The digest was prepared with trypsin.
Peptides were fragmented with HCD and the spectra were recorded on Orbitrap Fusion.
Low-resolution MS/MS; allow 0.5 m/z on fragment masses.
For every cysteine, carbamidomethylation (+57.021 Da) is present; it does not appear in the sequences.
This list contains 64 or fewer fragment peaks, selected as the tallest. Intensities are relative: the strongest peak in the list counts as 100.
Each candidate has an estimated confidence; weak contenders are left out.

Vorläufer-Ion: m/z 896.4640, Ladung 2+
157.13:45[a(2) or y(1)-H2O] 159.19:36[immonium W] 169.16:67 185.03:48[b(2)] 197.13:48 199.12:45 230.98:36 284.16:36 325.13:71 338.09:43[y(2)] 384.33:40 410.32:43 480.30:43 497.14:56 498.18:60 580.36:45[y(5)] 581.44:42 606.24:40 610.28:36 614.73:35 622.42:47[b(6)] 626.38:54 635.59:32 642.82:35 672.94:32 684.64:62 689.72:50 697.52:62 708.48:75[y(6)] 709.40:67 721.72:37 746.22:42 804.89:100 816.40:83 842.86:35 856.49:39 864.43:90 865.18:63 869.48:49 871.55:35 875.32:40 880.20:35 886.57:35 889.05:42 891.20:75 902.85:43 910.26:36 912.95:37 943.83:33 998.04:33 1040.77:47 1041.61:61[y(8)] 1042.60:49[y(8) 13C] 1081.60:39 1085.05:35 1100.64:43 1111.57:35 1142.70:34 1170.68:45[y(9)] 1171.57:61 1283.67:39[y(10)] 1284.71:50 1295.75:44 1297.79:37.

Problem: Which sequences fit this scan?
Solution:
#1 IAPVQLEFWQNGAYR (confidence 98%)